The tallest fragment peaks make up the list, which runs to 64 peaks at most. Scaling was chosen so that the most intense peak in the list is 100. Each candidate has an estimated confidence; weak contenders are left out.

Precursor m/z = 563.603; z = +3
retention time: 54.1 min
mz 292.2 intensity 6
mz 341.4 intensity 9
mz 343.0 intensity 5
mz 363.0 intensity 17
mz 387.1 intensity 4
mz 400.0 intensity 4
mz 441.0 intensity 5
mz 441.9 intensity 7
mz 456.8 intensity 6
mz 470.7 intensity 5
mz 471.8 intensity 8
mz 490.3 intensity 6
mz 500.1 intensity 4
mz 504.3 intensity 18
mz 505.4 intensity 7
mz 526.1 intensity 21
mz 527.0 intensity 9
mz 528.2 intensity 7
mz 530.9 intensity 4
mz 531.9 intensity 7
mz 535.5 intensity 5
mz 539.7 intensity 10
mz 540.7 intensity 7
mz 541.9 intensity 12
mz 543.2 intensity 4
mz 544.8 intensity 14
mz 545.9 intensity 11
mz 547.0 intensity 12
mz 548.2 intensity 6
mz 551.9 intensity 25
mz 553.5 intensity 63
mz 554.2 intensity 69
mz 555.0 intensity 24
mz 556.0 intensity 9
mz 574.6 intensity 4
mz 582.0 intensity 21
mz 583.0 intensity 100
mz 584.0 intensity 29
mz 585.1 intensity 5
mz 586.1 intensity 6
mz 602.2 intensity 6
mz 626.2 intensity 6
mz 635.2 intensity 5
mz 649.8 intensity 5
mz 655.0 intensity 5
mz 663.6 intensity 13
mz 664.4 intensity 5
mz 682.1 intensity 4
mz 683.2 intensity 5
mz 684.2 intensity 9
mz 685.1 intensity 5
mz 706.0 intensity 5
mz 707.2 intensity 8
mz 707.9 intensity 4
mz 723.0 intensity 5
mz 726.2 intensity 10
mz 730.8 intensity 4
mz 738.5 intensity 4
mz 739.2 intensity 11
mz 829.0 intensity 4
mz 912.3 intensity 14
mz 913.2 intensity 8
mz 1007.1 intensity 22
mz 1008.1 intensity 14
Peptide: LVSWYDNEVGYSTR 0.99
Formula: C76H109N19O25; Calculated mass: 1687.7842 Da; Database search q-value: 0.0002; Measured neutral mass: 1687.787 Da; Order not fixed by the main ion series: L1-V2, S3-W4, Y5-E8, T13-R14
Peak annotations: y3 +STR = 363.0; y4 +Y = 526.1; y5 +G = 583.0; y6 +V = 682.1; y6^2+ = 341.4; y10^2+ = 602.2; y12^2+ +SW = 739.2; b8 = 1007.1; b8^2+ = 504.3; b9^2+ +V = 554.2; b10^2+ +G = 582.0; b11^2+ +Y = 663.6; b12^2+ +S = 707.2; b9-18^2+ = 544.8; y4 isotope = 527.0; y5 isotope = 584.0; b8 isotope = 1008.1

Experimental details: The protein sample was treated with trypsin for digestion. Which fragmentation method? CID. Expect fragment mass errors of up to 0.5 m/z.